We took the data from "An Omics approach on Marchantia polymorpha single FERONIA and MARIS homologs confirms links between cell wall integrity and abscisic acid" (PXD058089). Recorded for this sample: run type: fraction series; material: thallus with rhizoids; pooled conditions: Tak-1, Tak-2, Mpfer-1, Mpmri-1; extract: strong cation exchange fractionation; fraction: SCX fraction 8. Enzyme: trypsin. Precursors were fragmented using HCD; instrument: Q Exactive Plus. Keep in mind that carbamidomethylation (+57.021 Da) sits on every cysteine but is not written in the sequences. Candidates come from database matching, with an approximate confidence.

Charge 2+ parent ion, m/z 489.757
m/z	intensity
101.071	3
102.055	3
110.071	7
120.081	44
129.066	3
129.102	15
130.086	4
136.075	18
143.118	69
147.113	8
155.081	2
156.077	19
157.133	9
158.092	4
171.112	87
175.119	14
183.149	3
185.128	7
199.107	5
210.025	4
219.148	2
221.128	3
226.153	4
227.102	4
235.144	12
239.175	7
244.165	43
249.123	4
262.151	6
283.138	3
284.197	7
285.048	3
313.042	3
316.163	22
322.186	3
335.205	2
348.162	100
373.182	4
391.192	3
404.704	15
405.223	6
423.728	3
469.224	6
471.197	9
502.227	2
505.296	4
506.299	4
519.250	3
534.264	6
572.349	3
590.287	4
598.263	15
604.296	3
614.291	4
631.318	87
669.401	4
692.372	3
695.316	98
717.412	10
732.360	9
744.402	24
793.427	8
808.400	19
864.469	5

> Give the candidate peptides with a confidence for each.
AVLPEM[Oxidation]FR
Confidence in the match: confident

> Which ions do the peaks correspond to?
Imm-E at 102.06, Imm-F at 120.08, a2 at 143.12, y1-NH3 at 158.09, b2 at 171.11, y1 at 175.12, int. PE-CO at 199.11, int. PE at 227.10, b3 at 284.20, y5-CH4SO++ at 316.16, y2 at 322.19, y5++ at 348.16, y6++ at 404.70, y3-CH4SO at 405.22, y3 at 469.22, y4-CH4SO at 534.26, y4 at 598.26, y5-CH4SO at 631.32, y5 at 695.32, y6-CH4SO at 744.40, y6 at 808.40

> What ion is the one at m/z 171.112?
Peak at m/z 171.112, assigned b2: the first 2 residues (AV), charge 1+.